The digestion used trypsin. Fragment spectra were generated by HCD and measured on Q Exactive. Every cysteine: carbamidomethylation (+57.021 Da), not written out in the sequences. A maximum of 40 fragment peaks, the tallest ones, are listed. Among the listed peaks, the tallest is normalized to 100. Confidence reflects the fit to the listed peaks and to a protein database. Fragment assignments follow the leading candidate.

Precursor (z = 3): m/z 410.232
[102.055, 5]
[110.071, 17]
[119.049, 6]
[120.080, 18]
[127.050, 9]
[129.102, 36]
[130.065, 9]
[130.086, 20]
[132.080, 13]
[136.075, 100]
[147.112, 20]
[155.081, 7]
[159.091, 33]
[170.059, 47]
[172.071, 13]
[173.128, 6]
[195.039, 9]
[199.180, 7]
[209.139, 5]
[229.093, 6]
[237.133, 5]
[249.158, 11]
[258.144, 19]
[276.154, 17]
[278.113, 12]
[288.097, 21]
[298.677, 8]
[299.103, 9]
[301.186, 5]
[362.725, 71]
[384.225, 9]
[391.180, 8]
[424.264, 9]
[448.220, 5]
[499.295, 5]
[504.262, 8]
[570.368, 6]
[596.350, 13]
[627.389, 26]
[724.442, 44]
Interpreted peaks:
mz,ion
136.075,imm(Y)
362.725,y7^2
724.442,y7
129.102,y1-H2O
627.389,y6
130.086,y1-NH3
147.112,y1
172.071,b2
278.113,GGY internal
424.264,PGIR internal
155.081,PG internal
229.093,b3
570.368,y5
301.186,y3
Match: NGGYIPGIRPGK (very strong, 99%)
PTMs: none
Monoisotopic mass: 1227.6724 Da
Intensity explained: 54%
Cleavages seen: 7 of 11
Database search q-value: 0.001
Order not shown by the fragments: N1-G2, Y4-I5, I8-R9, P10-G11